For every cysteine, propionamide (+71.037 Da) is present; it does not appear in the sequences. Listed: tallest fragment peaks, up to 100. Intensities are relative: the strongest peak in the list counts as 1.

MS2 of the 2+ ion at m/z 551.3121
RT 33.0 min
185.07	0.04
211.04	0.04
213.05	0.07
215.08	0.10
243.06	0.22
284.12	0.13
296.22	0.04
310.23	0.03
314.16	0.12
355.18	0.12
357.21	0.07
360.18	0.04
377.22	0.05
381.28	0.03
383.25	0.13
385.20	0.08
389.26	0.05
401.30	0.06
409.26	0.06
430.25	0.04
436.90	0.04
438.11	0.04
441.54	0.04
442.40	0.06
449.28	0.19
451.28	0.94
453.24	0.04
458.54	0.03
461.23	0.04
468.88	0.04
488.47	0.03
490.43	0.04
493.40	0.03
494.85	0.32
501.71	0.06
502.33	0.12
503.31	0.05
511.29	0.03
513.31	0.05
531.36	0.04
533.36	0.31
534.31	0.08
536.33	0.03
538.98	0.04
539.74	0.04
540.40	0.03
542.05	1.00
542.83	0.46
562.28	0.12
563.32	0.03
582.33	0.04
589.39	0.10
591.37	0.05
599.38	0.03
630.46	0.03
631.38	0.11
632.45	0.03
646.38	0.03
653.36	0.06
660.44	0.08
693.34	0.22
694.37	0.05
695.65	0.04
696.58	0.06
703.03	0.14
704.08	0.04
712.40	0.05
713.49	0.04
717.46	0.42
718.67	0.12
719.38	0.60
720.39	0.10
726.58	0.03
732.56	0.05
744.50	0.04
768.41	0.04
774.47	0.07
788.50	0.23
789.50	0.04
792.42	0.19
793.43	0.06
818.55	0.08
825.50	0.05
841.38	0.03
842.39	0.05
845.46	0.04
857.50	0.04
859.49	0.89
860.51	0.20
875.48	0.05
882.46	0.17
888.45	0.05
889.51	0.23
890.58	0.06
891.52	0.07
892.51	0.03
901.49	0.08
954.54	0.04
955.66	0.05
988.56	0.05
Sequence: LEAAGATVELK [high, 99%]
Precursor error: +1.7 ppm | Explained intensity: 36% | Neutral mass: 1100.610 Da | Stretches of unproven order: T7-V8, L10-K11
Peaks accounted for:
215.08	a2
243.06	b2
296.22	b3-H2O
314.16	b3
357.21	a4
385.20	b4
389.26	y3
494.85	y10^2
513.31	b6
542.05	parent-H2O^2
589.39	y5
660.44	y6
717.46	y7
788.50	y8
789.50	y8+i
842.39	b9
859.49	y9
860.51	y9+i
988.56	y10

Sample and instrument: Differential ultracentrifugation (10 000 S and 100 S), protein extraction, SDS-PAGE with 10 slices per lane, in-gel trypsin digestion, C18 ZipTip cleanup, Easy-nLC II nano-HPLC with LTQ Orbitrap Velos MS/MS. Conditions of this sample: run type: fraction series; organism: Methanosaeta and Candidatus Velamenicoccus archaeovorus (enrichment culture); material: cells; medium: methanogenic medium with limonene as carbon source; extract: 10 000 S pellet (10kS cells); fraction: gel slice 10. The protease here was trypsin. Setup: LTQ Orbitrap Velos, CID. MS2 resolution: low (0.5 m/z tolerance).